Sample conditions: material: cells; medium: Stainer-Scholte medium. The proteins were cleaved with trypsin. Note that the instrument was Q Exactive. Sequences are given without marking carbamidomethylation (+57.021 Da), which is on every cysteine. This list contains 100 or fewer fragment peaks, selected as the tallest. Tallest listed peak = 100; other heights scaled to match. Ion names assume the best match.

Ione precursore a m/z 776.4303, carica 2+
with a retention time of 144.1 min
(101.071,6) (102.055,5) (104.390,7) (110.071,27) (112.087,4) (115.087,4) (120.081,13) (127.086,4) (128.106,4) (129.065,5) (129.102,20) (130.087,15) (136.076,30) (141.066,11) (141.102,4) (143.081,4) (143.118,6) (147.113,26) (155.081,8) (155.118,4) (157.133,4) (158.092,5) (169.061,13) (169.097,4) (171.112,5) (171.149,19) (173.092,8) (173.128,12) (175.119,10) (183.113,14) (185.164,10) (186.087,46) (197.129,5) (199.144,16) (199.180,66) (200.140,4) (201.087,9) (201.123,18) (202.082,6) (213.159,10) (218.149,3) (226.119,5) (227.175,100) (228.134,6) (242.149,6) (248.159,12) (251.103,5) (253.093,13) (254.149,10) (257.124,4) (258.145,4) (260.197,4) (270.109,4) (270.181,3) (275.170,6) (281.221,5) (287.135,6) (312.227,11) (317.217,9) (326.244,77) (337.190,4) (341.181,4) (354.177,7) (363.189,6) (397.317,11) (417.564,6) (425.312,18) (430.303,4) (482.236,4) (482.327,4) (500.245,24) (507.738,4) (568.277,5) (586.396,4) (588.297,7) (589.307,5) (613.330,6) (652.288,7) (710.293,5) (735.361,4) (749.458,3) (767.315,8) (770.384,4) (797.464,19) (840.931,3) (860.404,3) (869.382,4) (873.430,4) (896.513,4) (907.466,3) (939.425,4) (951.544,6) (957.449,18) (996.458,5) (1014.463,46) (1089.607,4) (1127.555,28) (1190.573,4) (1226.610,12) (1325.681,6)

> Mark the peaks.
y1 +K (147.11), y2 +T (248.16), y3 +D (363.19), y4 +H (500.25), y5 +I (613.33), y7 +CS (860.40), y8 +P (957.45), y9 +G (1014.46), y9^2+ (507.74), y10 +I (1127.56), y11 +V (1226.61), y12 +V (1325.68), b2 +LI (227.18), b3 +V (326.24), b4 +V (425.31), y1-H2O (129.10), y1-NH3 (130.09), y4-H2O (482.24), y8-H2O (939.43), y9-H2O (996.46), a2 (199.18), a4 (397.32), internal GP-CO (127.09), internal IG-CO (143.12), internal GP (155.08), internal IG (171.11), internal VV-CO (171.15), internal SI-CO (173.13), internal SI-H2O (183.11), internal IV-CO (185.16), internal VV (199.14), internal SI (201.12), internal IV (213.16), internal HD (253.09), internal VIG (270.18), internal IVV (312.23), internal PCSIHD (710.29), Imm-H (110.07)

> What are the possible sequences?
LIVVIGPCSIHDTK [0.99]

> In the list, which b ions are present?
b2, b3 and b4.